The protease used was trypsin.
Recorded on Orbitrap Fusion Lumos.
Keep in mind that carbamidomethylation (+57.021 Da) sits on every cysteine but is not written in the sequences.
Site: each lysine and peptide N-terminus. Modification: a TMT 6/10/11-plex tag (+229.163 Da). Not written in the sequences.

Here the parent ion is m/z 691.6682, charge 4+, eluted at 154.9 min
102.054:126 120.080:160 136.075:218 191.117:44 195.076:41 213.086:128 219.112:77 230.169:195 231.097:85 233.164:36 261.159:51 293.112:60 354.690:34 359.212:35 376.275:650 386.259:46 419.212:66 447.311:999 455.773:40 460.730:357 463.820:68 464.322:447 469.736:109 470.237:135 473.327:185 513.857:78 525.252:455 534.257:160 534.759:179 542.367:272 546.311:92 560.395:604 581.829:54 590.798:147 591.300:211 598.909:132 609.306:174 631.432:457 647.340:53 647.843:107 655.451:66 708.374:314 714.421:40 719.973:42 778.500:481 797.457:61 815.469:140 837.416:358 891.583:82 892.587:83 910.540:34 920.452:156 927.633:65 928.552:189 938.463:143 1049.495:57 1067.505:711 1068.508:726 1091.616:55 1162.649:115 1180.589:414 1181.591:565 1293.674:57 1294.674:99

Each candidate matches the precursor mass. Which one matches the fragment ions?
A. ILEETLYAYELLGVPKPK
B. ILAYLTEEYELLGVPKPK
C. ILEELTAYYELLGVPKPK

Option A.

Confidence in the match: almost certain
Fragment assignments: 102.054 imm. E, 136.075 imm. Y, 230.169 whole tag, 376.275 y1, 464.322 y4++, 473.327 y2, 513.857 y5++, 542.367 y6++, 598.909 y7++, 655.451 y8++, 714.421 b4, 719.973 y9++, 797.457 b5-H2O, 815.469 b5, 910.540 b6-H2O, 927.633 y4, 928.552 b6, 1091.616 b7, 1162.649 b8
Another precursor seems to contribute: ESYVETELIFALAK/3 at m/z 691.06, with 447.311 y2, 560.395 y3, 609.306 b3, 631.432 y4, 708.374 b4, 778.500 y5, 837.416 b5, 891.583 y6, 938.463 b6, 1067.505 b7, 1180.589 b8, 1293.674 b9